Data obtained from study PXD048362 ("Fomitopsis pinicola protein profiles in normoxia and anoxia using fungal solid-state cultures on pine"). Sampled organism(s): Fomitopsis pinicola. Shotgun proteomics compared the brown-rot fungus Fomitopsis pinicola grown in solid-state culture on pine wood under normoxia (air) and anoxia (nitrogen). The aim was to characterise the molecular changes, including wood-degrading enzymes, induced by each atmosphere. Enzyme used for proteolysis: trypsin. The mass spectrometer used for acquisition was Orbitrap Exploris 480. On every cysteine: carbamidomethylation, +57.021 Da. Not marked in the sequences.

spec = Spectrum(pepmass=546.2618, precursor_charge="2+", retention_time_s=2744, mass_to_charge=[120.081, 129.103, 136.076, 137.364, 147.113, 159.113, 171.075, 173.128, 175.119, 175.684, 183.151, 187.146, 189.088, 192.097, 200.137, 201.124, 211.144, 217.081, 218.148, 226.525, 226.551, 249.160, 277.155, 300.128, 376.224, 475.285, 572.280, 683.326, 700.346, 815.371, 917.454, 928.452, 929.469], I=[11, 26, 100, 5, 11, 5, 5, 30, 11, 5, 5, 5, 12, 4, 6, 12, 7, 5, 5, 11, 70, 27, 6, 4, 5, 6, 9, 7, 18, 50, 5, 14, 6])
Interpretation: YLDQSFYR - 99%
Elemental formula: C51H70N12O15
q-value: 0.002
Peaks accounted for: 175.12 [y1] | 572.28 [y4] | 700.35 [y5] | 815.37 [y6] | 928.45 [y7] | 277.16 [b2] | 249.16 [a2] | 120.08 [imm. F] | 136.08 [imm. Y]